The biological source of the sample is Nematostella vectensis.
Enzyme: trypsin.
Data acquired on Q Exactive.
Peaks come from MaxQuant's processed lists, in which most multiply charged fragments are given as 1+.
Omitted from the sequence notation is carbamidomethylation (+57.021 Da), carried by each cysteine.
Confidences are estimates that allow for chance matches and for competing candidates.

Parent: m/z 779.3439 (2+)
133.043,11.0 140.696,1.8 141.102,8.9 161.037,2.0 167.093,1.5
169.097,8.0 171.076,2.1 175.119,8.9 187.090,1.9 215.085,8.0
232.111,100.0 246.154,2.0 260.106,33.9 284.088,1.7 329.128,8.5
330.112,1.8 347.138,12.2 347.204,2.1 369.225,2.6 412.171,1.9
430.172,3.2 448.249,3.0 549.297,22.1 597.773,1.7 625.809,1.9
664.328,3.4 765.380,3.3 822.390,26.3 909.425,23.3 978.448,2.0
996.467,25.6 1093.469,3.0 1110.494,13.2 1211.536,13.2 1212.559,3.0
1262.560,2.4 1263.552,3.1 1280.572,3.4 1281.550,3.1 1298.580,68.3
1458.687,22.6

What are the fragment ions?
mz,ion
175.12,y(1)
246.15,y(2)
347.20,y(3)
448.25,y(4)
549.30,y(5)
664.33,y(6)
765.38,y(7)
822.39,y(8)
909.43,y(9)
996.47,y(10)
1110.49,y(11)
1211.54,y(12)
1298.58,y(13)
260.11,b(2)
347.14,b(3)
978.45,y(10)-H2O
1093.47,y(11)-NH3
597.77,y(12)-NH3 2+
1280.57,y(13)-H2O
1281.55,y(13)-NH3
329.13,b(3)-H2O
430.17,b(4)-H2O
133.04,a(1)
232.11,a(2)

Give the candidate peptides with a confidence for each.
CVSTNSSGTDTTTAR
Certainty: 99%